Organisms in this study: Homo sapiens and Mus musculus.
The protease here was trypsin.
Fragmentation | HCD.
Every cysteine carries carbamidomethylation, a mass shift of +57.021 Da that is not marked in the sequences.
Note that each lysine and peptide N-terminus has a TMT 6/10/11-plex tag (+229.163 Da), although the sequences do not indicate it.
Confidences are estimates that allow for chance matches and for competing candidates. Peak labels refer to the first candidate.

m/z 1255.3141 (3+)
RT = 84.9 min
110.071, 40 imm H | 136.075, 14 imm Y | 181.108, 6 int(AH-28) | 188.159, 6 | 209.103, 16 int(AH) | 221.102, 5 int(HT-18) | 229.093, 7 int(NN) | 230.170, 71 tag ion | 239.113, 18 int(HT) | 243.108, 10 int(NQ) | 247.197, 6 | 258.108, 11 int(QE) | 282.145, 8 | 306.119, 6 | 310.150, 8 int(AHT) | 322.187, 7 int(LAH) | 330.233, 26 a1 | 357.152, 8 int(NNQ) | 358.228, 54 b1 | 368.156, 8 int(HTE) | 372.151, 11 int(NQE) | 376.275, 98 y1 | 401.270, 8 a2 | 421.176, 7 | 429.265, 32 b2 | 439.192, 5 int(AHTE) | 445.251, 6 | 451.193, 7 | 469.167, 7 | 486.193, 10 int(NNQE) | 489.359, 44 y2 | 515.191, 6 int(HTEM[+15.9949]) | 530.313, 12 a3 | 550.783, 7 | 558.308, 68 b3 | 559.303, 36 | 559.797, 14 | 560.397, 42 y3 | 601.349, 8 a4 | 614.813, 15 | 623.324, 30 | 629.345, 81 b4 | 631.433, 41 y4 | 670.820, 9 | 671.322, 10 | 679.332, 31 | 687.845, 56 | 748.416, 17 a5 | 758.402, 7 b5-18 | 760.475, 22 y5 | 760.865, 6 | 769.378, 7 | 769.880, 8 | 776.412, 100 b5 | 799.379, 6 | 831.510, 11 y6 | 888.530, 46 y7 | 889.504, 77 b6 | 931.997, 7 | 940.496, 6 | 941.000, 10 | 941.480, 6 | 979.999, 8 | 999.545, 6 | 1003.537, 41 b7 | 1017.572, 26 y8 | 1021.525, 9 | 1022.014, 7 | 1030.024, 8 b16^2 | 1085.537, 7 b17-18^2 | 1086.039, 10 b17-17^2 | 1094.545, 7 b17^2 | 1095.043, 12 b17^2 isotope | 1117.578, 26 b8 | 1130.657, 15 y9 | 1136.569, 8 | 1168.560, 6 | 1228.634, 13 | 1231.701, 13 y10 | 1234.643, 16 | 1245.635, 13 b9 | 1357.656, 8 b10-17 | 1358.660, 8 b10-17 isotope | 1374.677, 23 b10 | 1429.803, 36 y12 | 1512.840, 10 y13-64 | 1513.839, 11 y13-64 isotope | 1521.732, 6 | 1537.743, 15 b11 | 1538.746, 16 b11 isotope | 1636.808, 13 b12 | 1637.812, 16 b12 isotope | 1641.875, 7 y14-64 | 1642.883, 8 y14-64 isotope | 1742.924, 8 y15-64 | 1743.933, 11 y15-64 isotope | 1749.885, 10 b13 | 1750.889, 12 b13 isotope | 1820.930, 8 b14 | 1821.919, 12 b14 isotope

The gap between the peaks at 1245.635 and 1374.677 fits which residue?
Gap of 129.042 observed, consistent with residue mass 129.043 for glutamate (E).

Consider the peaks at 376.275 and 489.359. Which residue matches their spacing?
The match is leucine or isoleucine (L/I): gap 113.084, residue mass 113.084.

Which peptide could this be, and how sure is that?
QAEAFLNNQEYVLAHTEM[+15.9949]PTTLEGAEAAIK [secure, 99%]

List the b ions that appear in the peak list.
b1, b2, b3, b4, b5, b6, b7, b8, b9, b10, b11, b12, b13, b14, b16 and b17.

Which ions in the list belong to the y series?
y1, y2, y3, y4, y5, y6, y7, y8, y9, y10 and y12.

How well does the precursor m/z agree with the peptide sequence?
The error is +0.6 ppm relative to the theoretical m/z of 1255.3133.

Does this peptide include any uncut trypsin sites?
Zero missed sites.